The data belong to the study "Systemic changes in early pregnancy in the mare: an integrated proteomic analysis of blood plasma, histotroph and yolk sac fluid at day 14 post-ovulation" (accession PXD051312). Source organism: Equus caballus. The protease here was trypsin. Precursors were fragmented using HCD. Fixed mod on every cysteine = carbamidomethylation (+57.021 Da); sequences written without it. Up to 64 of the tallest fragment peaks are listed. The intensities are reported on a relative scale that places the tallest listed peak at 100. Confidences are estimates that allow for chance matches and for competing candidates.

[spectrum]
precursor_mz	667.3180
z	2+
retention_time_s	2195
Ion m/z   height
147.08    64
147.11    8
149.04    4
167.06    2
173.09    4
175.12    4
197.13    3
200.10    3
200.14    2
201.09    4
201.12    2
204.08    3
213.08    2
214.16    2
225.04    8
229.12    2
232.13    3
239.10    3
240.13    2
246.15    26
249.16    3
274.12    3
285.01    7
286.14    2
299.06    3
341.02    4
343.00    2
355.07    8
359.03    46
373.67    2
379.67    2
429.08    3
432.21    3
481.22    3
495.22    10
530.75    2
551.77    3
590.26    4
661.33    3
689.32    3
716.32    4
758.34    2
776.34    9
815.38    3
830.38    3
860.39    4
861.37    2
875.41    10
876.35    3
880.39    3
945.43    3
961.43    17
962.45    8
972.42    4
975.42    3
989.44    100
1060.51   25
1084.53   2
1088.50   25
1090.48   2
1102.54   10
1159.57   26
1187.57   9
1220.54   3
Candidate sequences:
* ICCRVNGEVVQ (99%)
Modified residues: only the fixed ones; Chemical formula: C53H92N18O18S2; Theoretical neutral mass: 1332.6278 Da; Mass error: -4.8 ppm; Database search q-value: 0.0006; Protein match: Fumarylacetoacetate hydrolase domain containing 2A (FAHD2A, A0A5F5PJB5); Protein's organism: Equus caballus; Termini: one end was not made by the enzyme
Peak assignments: {"147.08": "y_1", "229.12": "y_2-NH3", "246.15": "y_2", "274.12": "b_2", "286.14": "int(GEV)", "495.22": "b_8²⁺", "590.26": "b_4", "661.33": "a_5", "689.32": "b_5", "860.39": "b_7", "961.43": "a_8", "972.42": "b_8-NH3", "989.44": "b_8", "1060.51": "y_9", "1088.50": "b_9", "1159.57": "a_10", "1187.57": "b_10", "1220.54": "y_10"}